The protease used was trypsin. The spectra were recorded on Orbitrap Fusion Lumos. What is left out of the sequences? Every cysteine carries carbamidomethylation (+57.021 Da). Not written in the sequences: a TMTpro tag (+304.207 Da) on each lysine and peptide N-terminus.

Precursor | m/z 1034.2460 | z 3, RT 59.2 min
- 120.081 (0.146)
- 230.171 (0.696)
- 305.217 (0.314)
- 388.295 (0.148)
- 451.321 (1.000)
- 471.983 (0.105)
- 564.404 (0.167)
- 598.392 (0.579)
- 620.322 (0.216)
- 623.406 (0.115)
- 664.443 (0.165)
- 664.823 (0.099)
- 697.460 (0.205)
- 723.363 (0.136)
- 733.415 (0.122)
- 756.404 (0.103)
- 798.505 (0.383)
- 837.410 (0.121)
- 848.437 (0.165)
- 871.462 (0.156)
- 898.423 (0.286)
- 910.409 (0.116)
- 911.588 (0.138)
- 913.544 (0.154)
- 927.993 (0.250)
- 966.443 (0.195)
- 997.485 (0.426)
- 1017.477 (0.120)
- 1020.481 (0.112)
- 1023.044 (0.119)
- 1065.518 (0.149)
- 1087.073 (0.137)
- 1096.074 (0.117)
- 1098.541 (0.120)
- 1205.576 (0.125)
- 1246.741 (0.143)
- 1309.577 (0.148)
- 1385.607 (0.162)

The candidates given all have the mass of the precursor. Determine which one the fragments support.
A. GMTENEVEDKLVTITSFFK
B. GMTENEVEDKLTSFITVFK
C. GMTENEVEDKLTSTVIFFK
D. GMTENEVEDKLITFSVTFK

Result: B, GMTENEVEDKLTSFITVFK. Count the b and y ions that match: 10 for A, 13 for B, 10 for C and 11 for D.

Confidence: very strong, 99%
Assigned peaks:
- imm. F, 120.081
- cleaved tag, 305.217
- y1, 451.321
- y2, 598.392
- y3, 697.460
- b4, 723.363
- y4, 798.505
- b5, 837.410
- b10^2, 871.462
- y5, 911.588
- b11^2, 927.993
- b6, 966.443
- b7, 1065.518
- b14-17^2, 1087.073
- y8, 1246.741
- b9, 1309.577